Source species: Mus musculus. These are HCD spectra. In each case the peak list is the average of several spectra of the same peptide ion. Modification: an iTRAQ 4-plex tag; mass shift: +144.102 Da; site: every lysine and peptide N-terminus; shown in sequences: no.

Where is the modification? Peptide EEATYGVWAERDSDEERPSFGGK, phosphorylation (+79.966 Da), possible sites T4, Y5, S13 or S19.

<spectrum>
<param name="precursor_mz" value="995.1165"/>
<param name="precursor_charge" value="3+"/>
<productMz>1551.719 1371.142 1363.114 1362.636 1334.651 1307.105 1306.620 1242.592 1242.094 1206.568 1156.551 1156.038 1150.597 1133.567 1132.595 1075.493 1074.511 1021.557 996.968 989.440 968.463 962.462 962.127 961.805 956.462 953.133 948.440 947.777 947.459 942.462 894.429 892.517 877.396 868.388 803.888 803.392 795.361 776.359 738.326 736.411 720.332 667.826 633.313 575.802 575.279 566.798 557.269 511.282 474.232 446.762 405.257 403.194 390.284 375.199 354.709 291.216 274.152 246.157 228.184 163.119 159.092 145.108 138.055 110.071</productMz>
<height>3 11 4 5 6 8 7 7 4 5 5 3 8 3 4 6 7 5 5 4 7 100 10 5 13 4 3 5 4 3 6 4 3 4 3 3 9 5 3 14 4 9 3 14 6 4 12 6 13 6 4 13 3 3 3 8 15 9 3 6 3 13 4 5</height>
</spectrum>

The assignment to S13 agrees with y9 2+ at 575.802, y6 at 736.411 and y9 at 1150.597, while the assignment to S19 does not. b12 2+ at 776.359, b6 at 795.361 and b7 at 894.429 will fit S13 but will not fit Y5. The ions b4 at 575.279, b6 at 795.361 and b7 at 894.429 fit S13 and not T4. The modification is assigned to S13: EEATYGVWAERDS(+79.97)DEERPSFGGK.

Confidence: 99%
Ions assigned: 145.108 whole tag; 159.092 Imm-W; 246.157 a1; 274.152 b1; 291.216 y1; 375.199 a2; 403.194 b2; 405.257 y3; 446.762 y7 2+; 474.232 b3; 511.282 y8 2+; 557.269 b4-H2O; 566.798 y9-H2O 2+; 575.279 b4; 575.802 y9 2+; 633.313 y10 2+; 667.826 y11-H3PO4 2+; 720.332 b5-H2O; 736.411 y6; 776.359 b12 2+; 795.361 b6; 803.392 y13-H3PO4 2+; 803.888 y13-H3PO4 2+ isotope; 868.388 b14-H3PO4 2+; 892.517 y7; 894.429 b7; 962.462 precursor-H3PO4 3+; 989.440 precursor-NH3 3+; 1021.557 y8; 1074.511 y18-H3PO4 2+; 1075.493 b17-H3PO4 2+; 1132.595 y9-H2O; 1150.597 y9; 1156.038 y19-H3PO4 2+; 1156.551 y19-H3PO4 2+ isotope; 1206.568 y20-H3PO4 2+; 1242.094 y21-H3PO4 2+; 1242.592 y21-H3PO4 2+ isotope; 1306.620 y22-H3PO4 2+; 1307.105 y22-H3PO4 2+ isotope; 1334.651 y11-H3PO4; 1551.719 b12